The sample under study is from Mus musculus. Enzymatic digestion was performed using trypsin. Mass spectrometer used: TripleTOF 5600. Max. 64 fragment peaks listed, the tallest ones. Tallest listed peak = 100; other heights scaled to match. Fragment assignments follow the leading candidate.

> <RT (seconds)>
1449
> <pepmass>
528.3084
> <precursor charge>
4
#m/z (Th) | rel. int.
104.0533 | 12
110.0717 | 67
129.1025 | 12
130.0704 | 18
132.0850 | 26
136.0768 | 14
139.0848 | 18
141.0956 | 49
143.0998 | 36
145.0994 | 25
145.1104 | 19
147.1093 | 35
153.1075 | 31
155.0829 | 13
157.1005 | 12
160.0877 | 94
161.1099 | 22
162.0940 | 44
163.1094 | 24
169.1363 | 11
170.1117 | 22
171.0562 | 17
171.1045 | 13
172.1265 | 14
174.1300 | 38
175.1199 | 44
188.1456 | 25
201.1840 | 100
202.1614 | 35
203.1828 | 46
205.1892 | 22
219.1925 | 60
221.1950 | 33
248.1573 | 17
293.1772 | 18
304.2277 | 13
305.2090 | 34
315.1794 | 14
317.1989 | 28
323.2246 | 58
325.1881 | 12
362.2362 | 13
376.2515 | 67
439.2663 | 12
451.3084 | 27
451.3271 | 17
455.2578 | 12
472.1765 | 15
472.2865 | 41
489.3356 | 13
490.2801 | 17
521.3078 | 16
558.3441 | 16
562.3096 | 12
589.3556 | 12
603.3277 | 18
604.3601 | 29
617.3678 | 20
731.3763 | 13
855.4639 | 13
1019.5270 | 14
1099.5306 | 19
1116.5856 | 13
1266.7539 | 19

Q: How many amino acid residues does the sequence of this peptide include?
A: Length: 13 residues.

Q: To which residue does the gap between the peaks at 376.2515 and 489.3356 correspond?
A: A residue mass of 113.0841, that of leucine or isoleucine (L/I), matches the observed gap of 113.0841.

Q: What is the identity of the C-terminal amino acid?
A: R (arginine).

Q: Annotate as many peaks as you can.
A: M immonium (104.0533) | y1 (175.1199) | b1 (376.2515) | y4-NH3 (455.2578) | y4 (472.2865) | b2 (489.3356) | y5 (603.3277) | y6 (731.3763) | b6 (1266.7539)

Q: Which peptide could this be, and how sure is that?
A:
- [iTRAQ8plex]-ALSK[iTRAQ8plex]EELQMPVTR | 0.99

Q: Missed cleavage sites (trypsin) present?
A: The missed-cleavage count is 1, with no cut after K4.

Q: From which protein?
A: Katanin p60 ATPase-containing subunit A-like 1 (Katnal1, Q8K0T4), residues 444 to 456.

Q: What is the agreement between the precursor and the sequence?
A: Theoretical m/z = 528.3092, thus error = -1.5 ppm.

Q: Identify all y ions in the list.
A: y1, y4, y5 and y6.